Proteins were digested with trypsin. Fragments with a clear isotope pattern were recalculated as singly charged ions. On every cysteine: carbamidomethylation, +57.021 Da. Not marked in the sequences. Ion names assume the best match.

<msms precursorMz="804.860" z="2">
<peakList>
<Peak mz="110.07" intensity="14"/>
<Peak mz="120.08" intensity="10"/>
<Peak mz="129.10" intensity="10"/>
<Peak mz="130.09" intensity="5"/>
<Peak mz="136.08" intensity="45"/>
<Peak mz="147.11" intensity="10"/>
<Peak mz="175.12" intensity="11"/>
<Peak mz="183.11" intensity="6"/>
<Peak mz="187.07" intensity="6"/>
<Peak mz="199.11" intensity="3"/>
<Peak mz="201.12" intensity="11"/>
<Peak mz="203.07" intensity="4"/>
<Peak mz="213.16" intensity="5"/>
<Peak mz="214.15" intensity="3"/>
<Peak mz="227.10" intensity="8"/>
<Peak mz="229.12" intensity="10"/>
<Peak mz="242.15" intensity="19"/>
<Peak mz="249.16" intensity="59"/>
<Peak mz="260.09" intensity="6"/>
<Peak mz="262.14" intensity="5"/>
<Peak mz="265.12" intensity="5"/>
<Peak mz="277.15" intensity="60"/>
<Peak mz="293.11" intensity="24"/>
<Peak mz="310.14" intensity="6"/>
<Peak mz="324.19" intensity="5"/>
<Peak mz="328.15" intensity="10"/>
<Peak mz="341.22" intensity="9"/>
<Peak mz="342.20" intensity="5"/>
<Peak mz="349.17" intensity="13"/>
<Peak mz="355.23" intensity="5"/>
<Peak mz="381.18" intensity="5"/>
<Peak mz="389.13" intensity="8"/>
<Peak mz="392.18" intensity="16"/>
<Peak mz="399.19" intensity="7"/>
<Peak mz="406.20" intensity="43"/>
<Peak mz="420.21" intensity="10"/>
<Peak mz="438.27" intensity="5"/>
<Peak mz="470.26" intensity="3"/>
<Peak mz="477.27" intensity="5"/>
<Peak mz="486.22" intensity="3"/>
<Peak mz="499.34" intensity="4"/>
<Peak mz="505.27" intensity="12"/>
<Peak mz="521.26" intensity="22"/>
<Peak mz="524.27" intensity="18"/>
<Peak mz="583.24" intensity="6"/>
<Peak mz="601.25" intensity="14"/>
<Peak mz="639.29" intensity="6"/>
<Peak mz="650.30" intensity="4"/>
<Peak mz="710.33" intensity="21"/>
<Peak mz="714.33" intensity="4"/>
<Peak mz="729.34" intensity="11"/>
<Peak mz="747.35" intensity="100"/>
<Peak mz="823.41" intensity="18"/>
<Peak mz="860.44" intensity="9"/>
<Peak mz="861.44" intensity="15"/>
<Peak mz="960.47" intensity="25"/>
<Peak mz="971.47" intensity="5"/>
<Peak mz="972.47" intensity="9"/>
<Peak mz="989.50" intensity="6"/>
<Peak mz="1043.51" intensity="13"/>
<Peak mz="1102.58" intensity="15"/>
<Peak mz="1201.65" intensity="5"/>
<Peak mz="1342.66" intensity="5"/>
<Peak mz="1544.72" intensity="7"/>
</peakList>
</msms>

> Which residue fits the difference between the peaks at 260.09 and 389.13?
The step is 129.04; glutamate (E) has residue mass 129.04 and matches it.

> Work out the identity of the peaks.
imm H 110.07
imm F 120.08
y1+ 175.12
b2+ 203.07
b3+ 260.09
b4+ 389.13
y4+ 524.27
y5+ 639.29
y6+ 710.33
y7+ 823.41
y8+ 960.47
y9-CH4SO+ 1043.51
y12-CH4SO+ 1342.66

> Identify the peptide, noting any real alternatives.
SDGELM[+15.9949]HLADFMAR
Est. probability: 99%